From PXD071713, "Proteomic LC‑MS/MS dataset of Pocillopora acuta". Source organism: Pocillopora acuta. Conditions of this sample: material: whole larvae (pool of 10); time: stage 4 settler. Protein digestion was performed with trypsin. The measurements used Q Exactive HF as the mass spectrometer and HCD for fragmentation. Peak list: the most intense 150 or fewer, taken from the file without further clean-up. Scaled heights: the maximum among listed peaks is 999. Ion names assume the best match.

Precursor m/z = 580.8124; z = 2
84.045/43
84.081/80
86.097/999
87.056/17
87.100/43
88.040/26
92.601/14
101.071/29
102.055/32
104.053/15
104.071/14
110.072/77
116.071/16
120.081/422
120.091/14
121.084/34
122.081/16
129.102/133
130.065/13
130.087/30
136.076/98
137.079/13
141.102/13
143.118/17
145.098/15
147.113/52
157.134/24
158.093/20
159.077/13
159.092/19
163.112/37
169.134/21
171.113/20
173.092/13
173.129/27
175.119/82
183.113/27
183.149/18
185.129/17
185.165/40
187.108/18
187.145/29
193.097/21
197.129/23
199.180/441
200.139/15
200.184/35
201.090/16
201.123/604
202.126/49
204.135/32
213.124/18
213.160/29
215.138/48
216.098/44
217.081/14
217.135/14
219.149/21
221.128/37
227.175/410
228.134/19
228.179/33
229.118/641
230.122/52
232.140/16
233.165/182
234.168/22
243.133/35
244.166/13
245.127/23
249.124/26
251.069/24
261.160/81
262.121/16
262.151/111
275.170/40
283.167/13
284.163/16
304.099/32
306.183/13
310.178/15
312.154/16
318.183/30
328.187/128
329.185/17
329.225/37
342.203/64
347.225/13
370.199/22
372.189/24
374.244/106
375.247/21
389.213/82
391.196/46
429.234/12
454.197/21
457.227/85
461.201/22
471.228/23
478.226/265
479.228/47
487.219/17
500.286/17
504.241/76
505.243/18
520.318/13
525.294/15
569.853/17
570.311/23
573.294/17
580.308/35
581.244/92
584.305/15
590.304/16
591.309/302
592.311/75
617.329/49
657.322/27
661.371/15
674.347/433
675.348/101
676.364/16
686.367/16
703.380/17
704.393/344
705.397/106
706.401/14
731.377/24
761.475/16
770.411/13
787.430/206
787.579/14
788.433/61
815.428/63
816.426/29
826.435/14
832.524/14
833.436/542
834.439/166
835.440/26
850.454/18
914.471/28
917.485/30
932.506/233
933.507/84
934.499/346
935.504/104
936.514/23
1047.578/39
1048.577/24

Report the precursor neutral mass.
That works out to 1159.610 Da: (m/z − 1.00728) × 2.

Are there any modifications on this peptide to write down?
None to report.

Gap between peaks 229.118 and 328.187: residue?
Observed 99.069, residue mass 99.068, matched to valine (V).

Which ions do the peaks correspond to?
- 86.097: immonium L/I
- 229.118: b2
- 201.123: a2
- 833.436: y7
- 199.180: int. LL-CO
- 227.175: int. LL
- 704.393: y6
- 591.309: y5
- 478.226: y4
- 932.506: y8
- 834.439: y7 M+1
- 328.187: b3
- 262.151: y2
- 705.397: y6 M+1
- 457.227: b4
- 933.507: y8 M+1
- 175.119: y1
- 592.311: y5 M+1
- 342.203: int. LVE
- 815.428: y7-H2O
- 230.122: b2 M+1
- 202.126: a2 M+1
- 215.138: int. EL-CO
- 479.228: y4 M+1
- 391.196: y3
- 84.045: immonium E-H2O
- 87.100: immonium L/I M+1
- 185.165: int. LV-CO
- 200.184: int. LL-CO M+1
- 243.133: int. EL
- 228.179: int. LL M+1
- 102.055: immonium E
- 213.160: int. LV
- 816.426: y7-H2O M+1
- 88.040: a1
- 835.440: y7 M+2
- 570.311: b5
- 245.127: y2-NH3
- 461.201: y4-NH3
- 158.093: y1-NH3
- 573.294: y5-H2O
- 310.178: b3-H2O
- 706.401: y6 M+2
- 217.081: int. SE
- 429.234: a4

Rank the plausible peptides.
DLVELLSESR (near certain)

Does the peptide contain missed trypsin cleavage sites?
No missed sites.

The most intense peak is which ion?
m/z 86.097 is due to immonium L/I, that is, the immonium ion of leucine or isoleucine.

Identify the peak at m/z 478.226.
What appears at m/z 478.226 is y4, namely the last 4 residues (SESR), charge 1+.